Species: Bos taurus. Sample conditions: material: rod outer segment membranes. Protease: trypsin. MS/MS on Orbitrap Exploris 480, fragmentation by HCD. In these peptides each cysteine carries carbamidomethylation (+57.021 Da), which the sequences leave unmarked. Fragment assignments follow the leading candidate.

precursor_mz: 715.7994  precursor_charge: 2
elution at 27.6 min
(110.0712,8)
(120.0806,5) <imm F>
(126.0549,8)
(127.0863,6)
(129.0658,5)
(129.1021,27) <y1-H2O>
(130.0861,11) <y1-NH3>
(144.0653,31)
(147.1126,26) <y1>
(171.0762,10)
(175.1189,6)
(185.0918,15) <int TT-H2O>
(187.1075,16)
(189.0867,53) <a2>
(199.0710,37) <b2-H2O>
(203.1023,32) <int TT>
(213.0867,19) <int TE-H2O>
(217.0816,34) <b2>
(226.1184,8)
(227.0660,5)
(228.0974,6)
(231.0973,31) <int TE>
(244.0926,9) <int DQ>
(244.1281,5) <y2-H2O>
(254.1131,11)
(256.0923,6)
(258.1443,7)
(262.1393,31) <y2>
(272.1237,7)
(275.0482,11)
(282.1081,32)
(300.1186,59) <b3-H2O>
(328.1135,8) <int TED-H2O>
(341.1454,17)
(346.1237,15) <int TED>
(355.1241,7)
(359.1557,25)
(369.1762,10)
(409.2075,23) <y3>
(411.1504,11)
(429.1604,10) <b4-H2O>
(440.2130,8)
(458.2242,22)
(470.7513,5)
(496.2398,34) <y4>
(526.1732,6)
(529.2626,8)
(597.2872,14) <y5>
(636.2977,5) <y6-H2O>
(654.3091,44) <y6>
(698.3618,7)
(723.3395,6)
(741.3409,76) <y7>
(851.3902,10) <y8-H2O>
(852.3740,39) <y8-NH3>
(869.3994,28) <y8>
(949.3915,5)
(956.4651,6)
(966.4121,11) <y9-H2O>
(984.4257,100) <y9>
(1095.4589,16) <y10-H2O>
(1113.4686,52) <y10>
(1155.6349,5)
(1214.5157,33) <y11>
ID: DTTEDQSGTSFDK, 99%
Mods: none
Formula: C57H87N15O28
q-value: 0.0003
Protein: Sodium/potassium-transporting ATPase subunit alpha (ATP1A3, F1MR06)
Position in protein: 405-417
Measured neutral mass: 1429.584 Da
Residues whose order the peaks leave open: D1-T2